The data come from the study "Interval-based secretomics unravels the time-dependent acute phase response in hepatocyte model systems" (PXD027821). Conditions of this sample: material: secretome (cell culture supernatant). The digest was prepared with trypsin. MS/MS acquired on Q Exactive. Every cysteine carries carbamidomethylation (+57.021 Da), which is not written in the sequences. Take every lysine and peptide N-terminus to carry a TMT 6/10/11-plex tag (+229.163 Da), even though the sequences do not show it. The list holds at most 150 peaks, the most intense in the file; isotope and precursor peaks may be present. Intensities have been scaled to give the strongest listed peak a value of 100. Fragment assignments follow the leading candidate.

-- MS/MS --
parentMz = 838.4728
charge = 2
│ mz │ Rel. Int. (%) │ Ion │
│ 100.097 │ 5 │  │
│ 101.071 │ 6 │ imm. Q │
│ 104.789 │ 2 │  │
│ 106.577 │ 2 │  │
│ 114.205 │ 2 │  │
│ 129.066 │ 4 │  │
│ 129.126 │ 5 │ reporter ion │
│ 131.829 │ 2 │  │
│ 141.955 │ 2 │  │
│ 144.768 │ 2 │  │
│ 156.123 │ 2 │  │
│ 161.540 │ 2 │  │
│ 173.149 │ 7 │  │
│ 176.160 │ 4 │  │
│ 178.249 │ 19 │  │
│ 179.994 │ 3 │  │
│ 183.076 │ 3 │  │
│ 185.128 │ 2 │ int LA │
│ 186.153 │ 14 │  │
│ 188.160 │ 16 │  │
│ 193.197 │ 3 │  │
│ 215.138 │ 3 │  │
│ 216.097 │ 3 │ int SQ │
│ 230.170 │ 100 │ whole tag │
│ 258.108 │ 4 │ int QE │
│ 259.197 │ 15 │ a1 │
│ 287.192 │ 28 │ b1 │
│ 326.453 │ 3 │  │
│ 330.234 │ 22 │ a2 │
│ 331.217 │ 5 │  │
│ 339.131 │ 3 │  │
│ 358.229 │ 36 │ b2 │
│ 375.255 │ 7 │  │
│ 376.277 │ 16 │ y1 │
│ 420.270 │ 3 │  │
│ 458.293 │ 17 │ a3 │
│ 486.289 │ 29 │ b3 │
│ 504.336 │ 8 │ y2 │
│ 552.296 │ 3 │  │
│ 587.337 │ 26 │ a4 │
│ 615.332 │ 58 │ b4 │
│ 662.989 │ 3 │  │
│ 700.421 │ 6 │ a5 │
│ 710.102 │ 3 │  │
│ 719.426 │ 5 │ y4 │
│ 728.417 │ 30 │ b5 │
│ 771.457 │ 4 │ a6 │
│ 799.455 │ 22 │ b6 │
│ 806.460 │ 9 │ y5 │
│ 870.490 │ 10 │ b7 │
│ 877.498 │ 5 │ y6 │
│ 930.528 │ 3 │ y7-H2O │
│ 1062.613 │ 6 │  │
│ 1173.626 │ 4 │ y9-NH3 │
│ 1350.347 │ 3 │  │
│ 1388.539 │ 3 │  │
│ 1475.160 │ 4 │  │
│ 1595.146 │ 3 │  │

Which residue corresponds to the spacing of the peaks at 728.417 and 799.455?
Measured gap 71.038 versus residue mass 71.037: a match to alanine (A).

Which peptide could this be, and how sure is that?
#1 GAQELAASSQQK [firm]

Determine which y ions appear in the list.
y1, y2, y4, y5 and y6.

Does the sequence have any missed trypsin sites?
There are none.

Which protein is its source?
Calcium-binding and coiled-coil domain-containing protein 1 (CALCOCO1, Q9P1Z2), residues 347 to 358.